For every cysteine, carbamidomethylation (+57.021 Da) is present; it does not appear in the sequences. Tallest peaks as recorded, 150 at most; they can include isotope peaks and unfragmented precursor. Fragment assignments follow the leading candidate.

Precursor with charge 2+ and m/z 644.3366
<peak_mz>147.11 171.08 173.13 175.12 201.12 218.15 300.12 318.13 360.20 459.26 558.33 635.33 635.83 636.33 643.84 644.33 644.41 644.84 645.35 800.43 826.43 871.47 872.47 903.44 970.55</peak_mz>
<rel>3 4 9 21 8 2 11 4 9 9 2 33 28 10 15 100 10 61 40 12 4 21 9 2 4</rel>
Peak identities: 175.12 [y1 +R], 360.20 [y3 +AN], 459.26 [y4 +V], 558.33 [y5 +V], 800.43 [y7 +NQ], 871.47 [y8 +A], 970.55 [y9 +V], 318.13 [b3 +STE], 171.08 [b2-H2O], 300.12 [b3-H2O], 635.33 [precursor-H2O++], 644.33 [precursor++], 635.83 [precursor-H2O++ isotope], 636.33 [precursor-H2O++ 2nd isotope], 644.84 [precursor++ isotope], 872.47 [y8 isotope]
Peptide candidates:
  STEVANQVVANR (99%)
Theoretical neutral mass: 1286.6579 Da
Bond coverage: 7 of 11
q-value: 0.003
Observed mass: 1286.659 Da
Stretches of unproven order: S1-E3, N6-Q7, A10-N11

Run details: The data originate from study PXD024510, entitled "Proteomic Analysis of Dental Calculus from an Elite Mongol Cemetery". Sample details: organism: Homo sapiens; material: dental calculus (archaeological); extract: SP3 protein extraction, trypsin digest. Proteins were subjected to digestion with trypsin. Run on Q Exactive.